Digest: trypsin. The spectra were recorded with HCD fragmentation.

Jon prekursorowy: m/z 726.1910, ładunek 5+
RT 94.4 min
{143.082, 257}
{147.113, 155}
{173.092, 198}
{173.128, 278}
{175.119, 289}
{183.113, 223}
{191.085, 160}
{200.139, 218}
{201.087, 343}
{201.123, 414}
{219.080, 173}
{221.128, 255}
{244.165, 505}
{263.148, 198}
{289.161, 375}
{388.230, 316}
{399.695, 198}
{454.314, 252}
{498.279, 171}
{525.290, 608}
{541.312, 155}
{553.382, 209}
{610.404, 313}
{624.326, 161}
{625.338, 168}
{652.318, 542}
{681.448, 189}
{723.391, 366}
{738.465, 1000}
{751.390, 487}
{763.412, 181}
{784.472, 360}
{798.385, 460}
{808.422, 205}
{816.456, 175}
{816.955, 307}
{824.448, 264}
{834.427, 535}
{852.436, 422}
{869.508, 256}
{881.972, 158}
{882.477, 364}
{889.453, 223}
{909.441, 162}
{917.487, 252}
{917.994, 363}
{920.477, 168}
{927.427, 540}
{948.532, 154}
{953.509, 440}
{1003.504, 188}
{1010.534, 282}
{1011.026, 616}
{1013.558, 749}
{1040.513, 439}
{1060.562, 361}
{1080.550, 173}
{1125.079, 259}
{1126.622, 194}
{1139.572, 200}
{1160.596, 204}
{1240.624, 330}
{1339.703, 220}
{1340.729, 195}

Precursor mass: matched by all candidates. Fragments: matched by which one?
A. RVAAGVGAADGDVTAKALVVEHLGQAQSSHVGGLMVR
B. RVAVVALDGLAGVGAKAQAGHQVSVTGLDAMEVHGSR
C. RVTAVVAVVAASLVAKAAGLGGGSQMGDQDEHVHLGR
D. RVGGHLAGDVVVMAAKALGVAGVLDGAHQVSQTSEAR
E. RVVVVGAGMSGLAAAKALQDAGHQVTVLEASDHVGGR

E, i.e. RVVVVGAGMSGLAAAKALQDAGHQVTVLEASDHVGGR. b and y ions that find a matching peak: 5 for A, 2 for B, 1 for C, 3 for D and 22 for E.

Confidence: 0.99
Peak annotations:
143.082 → internal-AA
173.092 → internal-EA-CO
173.128 → internal-VT-CO
175.119 → y1
183.113 → internal-VT-H2O
191.085 → internal-MS-CO
200.139 → internal-AK
201.087 → internal-EA
201.123 → internal-VT
219.080 → internal-MS
263.148 → y5++
289.161 → y3
388.230 → y4
399.695 → y8++
454.314 → b4
498.279 → b11-H2O++
525.290 → y5
553.382 → b5
610.404 → b6
681.448 → b7
738.465 → b8
763.412 → b24+++
798.385 → y8
834.427 → y25+++
869.508 → b9
927.427 → y9
1013.558 → b11
1040.513 → y10
1080.550 → y21++
1139.572 → y11
1240.624 → y12
1339.703 → y13